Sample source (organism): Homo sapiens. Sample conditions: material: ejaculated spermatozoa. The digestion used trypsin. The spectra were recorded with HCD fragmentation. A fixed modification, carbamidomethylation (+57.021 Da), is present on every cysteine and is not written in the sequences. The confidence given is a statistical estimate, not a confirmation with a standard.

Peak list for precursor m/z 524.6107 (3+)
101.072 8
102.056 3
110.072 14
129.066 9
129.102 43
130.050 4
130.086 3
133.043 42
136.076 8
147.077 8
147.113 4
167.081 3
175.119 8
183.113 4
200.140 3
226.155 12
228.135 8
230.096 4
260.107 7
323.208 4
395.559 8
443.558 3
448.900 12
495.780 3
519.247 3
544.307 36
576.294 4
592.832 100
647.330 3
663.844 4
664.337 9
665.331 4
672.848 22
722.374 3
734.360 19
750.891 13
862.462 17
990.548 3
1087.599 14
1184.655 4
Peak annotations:
* 101.072 = a_2
* 129.066 = b_2
* 133.043 = C(cam) immonium
* 175.119 = y_1
* 200.140 = a_3
* 226.155 = int PK
* 228.135 = b_3
* 260.107 = int VC
* 323.208 = int PPK
* 448.900 = y_11 3+
* 495.780 = y_8 2+
* 544.307 = y_9 2+
* 576.294 = y_4
* 592.832 = y_10 2+
* 647.330 = y_5
* 663.844 = y_11-H2O 2+
* 664.337 = y_11-NH3 2+
* 672.848 = y_11 2+
* 722.374 = y_12 2+
* 734.360 = y_6
* 750.891 = y_13 2+
* 862.462 = y_7
* 990.548 = y_8
* 1087.599 = y_9
* 1184.655 = y_10
Best match: AGVCPPKKSAQCLR
Estimated confidence: 0.99
Modifications: only the fixed ones
Molecular formula: C65H114N22O19S2
Calculated monoisotopic mass: 1570.8072 Da
Precursor error: +1.9 ppm
Share of listed intensity explained: 76%
Bonds covered: 11 of 13
Precursor neutral mass: 1570.810 Da
Stretches of unproven order: Q11-L13